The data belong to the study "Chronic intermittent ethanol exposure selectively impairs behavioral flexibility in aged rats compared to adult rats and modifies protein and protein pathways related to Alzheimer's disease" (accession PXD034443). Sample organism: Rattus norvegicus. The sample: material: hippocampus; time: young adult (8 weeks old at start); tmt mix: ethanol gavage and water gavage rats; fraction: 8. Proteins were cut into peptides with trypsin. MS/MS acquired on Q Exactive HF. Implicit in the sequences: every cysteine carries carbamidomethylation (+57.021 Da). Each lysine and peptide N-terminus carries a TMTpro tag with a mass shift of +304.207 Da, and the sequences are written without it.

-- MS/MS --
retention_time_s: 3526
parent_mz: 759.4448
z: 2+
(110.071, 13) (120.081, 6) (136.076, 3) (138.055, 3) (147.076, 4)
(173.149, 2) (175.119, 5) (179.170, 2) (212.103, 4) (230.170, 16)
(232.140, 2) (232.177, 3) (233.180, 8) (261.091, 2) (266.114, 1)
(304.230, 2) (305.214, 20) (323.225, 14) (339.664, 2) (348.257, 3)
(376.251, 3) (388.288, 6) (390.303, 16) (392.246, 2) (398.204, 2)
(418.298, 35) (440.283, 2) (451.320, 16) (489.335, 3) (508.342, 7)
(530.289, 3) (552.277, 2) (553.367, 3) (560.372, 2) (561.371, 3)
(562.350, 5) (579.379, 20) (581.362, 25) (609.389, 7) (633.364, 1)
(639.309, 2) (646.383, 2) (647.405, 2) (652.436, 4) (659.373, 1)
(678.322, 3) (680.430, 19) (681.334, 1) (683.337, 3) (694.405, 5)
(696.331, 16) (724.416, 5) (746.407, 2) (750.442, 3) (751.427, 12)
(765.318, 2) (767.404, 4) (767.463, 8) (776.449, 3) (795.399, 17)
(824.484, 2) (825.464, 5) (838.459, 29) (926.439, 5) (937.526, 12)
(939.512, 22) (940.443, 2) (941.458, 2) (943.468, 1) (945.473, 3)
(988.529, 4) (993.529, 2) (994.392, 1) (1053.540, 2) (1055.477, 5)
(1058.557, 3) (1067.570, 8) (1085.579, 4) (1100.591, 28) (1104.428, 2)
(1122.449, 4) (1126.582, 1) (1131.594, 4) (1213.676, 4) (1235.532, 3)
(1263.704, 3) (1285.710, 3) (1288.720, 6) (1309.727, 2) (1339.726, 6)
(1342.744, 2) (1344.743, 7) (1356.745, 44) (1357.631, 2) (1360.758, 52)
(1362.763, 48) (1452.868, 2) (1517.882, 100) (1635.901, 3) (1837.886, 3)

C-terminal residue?
Lysine, i.e. K.

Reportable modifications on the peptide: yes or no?
No modification to report.

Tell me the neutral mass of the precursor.
First m/z − 1.00728, then × 2: 1516.875 Da.

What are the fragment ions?
mz,ion
451.320,y1 +K
579.379,y2 +Q
694.405,y3 +D
751.427,y4 +G
838.459,y5 +S
937.526,y6 +V
1100.591,y7 +Y
418.298,b1 +I
581.362,b2 +Y
680.430,b3 +V
767.463,b4 +S
824.484,b5 +G
939.512,b6 +D
1067.570,b7 +Q
561.371,y2-H2O
562.350,y2-NH3
390.303,a1
553.367,a2
652.436,a3
750.442,precursor-H2O 2+
1517.882,precursor
136.076,Y immonium
305.214,tag ion

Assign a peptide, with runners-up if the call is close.
IYVSGDQK
Probability: 0.99

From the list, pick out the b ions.
b1, b2, b3, b4, b5, b6 and b7.

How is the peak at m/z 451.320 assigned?
The annotation at m/z 451.320 is y1, which stands for the last residue (K), charge 1+.